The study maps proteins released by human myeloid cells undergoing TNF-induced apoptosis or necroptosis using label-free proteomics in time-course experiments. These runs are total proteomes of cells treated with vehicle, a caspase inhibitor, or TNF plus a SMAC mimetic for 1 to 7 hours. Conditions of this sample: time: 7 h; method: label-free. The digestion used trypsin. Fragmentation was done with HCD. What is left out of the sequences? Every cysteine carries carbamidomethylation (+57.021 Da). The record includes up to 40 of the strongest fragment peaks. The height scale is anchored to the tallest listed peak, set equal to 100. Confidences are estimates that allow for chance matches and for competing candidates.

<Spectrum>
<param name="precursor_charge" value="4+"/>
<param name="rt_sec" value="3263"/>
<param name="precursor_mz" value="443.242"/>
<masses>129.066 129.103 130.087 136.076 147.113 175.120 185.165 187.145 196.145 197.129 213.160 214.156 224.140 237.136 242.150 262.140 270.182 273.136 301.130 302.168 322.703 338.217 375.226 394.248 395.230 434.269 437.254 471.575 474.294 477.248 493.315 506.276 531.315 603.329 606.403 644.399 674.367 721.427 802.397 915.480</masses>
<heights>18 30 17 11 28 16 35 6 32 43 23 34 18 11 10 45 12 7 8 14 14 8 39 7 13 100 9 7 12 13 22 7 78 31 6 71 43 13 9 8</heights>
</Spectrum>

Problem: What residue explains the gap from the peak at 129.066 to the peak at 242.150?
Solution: Here the gap is 113.084, a match for leucine or isoleucine (L/I) with its residue mass of 113.084.

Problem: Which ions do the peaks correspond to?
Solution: {"y1": 175.120, "y3": 437.254, "y6": 802.397, "y7": 915.480, "y11^3": 477.248, "b2": 129.066, "b3": 242.150, "y8-NH3^2": 506.276, "b3-H2O": 224.140, "a3": 214.156, "imm. Y": 136.076}

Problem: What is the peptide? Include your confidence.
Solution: GAIVHYTILNNHVYR
How sure: firm, 99%
Further peaks fit a co-eluting peptide: QILGVIDK/2 at m/z 443.27, with y1 147.113, y2 262.140, y3 375.226, y4 474.294, y5 531.315, y6 644.399